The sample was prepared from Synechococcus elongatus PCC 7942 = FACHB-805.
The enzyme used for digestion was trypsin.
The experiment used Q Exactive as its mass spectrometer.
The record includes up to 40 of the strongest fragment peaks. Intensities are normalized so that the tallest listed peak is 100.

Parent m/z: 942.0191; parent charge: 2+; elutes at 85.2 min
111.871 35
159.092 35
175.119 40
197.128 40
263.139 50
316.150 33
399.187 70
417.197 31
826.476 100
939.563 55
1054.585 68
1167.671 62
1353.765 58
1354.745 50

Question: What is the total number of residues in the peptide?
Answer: 17 amino acid residues.

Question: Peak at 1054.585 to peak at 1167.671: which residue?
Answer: A residue mass of 113.084, that of leucine or isoleucine (L/I), matches the observed gap of 113.086.

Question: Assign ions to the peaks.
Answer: 159.092 = imm. W, 175.119 = y1, 197.128 = internal PV, 316.150 = b3, 399.187 = b4-H2O, 417.197 = b4, 826.476 = y8, 939.563 = y9, 1054.585 = y10, 1167.671 = y11

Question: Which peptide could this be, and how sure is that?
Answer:
- SDLTLWLDLPVAIAAER | 0.99

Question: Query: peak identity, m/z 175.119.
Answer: m/z 175.119 corresponds to y1, i.e. the last residue (R), charge 1+.

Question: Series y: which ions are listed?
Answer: y1, y8, y9, y10 and y11.

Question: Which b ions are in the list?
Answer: b3 and b4.